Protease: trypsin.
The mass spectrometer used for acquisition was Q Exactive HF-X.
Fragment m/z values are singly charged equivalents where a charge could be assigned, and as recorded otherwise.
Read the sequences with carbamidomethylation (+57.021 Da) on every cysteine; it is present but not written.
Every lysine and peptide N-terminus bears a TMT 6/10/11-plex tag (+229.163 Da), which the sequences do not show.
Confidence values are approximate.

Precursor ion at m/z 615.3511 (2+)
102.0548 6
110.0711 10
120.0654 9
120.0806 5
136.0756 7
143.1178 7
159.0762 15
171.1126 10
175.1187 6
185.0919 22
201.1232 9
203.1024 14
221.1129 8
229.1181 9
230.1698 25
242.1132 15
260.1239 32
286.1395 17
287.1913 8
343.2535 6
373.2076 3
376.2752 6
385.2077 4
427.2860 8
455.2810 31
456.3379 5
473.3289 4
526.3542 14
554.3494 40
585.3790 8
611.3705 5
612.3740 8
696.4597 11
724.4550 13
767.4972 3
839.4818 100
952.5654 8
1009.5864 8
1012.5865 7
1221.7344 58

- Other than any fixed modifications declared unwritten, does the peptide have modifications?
  No, none.

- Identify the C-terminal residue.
  Threonine, T.

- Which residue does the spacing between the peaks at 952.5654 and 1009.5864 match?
  A gap of 57.0210 fits glycine (G), residue mass 57.0215.

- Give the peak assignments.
  y1+ +T = 120.0654, y2+ +T = 221.1129, b1+ +G = 287.1913, b3+ +PA = 455.2810, b4+ +V = 554.3494, b5+ +G = 611.3705, b6+ +I = 724.4550, b7+ +D = 839.4818, b8+ +L = 952.5654, b9+ +G = 1009.5864, y1-H2O+ = 102.0548, y2-H2O+ = 203.1024, y3-H2O+ = 260.1239, y4-H2O+ = 373.2076, a3+ = 427.2860, a4+ = 526.3542, a6+ = 696.4597, internal AV-CO = 143.1178, internal GT = 159.0762, internal AV = 171.1126, internal ID-CO = 201.1232, internal ID = 229.1181, internal GID = 286.1395, internal VGID = 385.2077, intact tag = 230.1698

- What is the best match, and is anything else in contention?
  GPAVGIDLGTT (99%)

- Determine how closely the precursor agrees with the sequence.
  +0.8 ppm, based on a calculated m/z of 615.3506.